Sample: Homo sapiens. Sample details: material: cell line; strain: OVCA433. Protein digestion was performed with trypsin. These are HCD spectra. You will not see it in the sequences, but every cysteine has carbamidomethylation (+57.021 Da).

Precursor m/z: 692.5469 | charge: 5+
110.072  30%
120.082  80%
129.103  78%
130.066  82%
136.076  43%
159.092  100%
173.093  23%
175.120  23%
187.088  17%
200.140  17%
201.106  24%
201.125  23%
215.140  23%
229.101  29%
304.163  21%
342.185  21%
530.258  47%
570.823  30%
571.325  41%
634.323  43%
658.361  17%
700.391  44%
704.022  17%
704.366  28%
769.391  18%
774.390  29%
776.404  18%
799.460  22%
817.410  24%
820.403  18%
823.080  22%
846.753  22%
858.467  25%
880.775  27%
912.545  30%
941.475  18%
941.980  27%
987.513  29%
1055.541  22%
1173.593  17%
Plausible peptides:
1. KAEASFWTAEEVDLSKDIQHWESLKPEER | confident, 99%
Molecular formula: C154H232N40O51; Explained intensity: 52%; Taxon: Homo sapiens; Observed mass: 3457.698 Da; Residues whose order the peaks leave open: K1-A2, E3-F6, E10-V12, D13-L14, S15-D17, I18-H20, S23-L24, P26-E27
Peak identities:
mz,ion
110.072,imm H
120.082,imm F
159.092,imm W
173.093,int. TA
175.120,y1
200.140,b2
201.125,int. LS
304.163,y2
530.258,y4
634.323,b6
658.361,y5
704.022,y17+++
776.404,y12++
820.403,b7
823.080,y20+++
846.753,y21+++
858.467,y7
941.475,y15++
941.980,y15++ M+1
987.513,y8
1055.541,y17++
1173.593,y9